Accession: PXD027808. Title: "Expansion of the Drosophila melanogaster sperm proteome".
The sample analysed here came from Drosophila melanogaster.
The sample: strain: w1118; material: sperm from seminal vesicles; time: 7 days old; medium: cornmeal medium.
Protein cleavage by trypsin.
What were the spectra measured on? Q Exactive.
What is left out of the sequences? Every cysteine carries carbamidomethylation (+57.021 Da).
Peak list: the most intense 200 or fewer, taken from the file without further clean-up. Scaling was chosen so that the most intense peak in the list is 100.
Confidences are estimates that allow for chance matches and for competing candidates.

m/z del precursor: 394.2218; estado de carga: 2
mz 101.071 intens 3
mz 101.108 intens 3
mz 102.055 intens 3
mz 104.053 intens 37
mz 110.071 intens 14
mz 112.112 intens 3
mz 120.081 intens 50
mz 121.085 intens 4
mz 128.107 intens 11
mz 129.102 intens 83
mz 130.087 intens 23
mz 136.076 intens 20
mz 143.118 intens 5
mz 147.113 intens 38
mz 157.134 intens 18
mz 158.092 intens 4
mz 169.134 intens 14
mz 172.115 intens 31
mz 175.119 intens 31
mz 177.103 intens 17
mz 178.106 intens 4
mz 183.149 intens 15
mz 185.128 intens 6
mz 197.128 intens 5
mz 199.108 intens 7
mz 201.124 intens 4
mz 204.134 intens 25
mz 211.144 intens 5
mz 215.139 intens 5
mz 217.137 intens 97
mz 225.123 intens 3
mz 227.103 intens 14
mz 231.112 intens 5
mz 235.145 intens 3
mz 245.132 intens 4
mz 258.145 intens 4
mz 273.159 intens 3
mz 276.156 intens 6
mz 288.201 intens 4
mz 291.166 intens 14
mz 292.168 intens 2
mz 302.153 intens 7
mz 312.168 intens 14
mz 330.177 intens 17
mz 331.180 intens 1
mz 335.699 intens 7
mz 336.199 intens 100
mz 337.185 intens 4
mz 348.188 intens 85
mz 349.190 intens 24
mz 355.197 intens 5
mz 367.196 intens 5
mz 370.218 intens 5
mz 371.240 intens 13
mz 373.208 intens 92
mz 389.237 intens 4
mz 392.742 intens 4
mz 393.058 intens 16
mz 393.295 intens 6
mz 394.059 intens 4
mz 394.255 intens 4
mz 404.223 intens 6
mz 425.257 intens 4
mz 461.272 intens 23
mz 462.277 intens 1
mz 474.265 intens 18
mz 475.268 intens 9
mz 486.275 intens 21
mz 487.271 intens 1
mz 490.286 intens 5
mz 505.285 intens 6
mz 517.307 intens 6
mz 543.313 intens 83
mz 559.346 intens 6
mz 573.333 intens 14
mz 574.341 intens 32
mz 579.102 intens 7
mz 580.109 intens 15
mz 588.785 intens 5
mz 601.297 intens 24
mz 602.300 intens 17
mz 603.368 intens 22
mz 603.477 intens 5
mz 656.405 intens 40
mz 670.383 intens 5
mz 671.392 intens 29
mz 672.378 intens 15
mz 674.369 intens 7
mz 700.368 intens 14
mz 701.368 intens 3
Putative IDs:
1. MLGLPEK, probability 99%
Molecular formula: C35H62N8O10S
Theoretical neutral mass: 786.4310 Da
Mass error: -2.4 ppm
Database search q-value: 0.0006
Protein match: Citrate synthase (Cs2, Q95TZ4)
Protein's organism: Drosophila melanogaster
Measured neutral mass: 786.429 Da
Stretches of unproven order: M1-L2
Fragment matches:
- imm(K), 101.11
- imm(E), 102.06
- imm(M), 104.05
- y1-18, 129.10
- y1-17, 130.09
- y1, 147.11
- a2, 217.14
- b2, 245.13
- y2-18, 258.15
- y2, 276.16
- b3, 302.15
- y3-18, 355.20
- y3, 373.21
- y5, 543.31